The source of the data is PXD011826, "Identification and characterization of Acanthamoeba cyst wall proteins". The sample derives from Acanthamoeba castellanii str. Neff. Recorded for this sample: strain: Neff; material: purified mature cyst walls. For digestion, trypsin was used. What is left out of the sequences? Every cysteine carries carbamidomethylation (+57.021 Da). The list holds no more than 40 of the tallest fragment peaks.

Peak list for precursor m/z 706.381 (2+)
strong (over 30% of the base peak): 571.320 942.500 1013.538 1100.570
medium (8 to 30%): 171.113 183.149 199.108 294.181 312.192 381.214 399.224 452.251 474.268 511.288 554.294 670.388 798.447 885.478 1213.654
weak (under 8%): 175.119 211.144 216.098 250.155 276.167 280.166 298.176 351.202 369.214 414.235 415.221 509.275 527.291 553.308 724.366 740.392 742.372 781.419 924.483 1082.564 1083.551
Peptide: TPLSAGSQVPPTTR
Confidence in the match: almost certain
Modified residues: none
Molecular formula: C60H102N18O21
Intensity explained: 95%
Cleavages seen: 11 of 13
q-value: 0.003
Organism: Acanthamoeba castellanii
Precursor neutral mass: 1410.747 Da
Residues whose order the peaks leave open: T1-P2, P11-T12
Annotation: a2 at 171.113, y1 at 175.119, int PL-CO at 183.149, b2 at 199.108, int PL at 211.144, int SQ at 216.098, y2 at 276.167, int PLS-H2O at 280.166, b3-H2O at 294.181, int PLS at 298.176, b3 at 312.192, int PLSA at 369.214, b4-H2O at 381.214, b4 at 399.224, b5-H2O at 452.251, y4 at 474.268, b6-H2O at 509.275, y5-H2O at 553.308, y5-NH3 at 554.294, y5 at 571.320, y6 at 670.388, b8-H2O at 724.366, b8 at 742.372, y7-NH3 at 781.419, y7 at 798.447, y8 at 885.478, y9-H2O at 924.483, y9 at 942.500, y10 at 1013.538, y11-H2O at 1082.564, y11-NH3 at 1083.551, y11 at 1100.570, y12 at 1213.654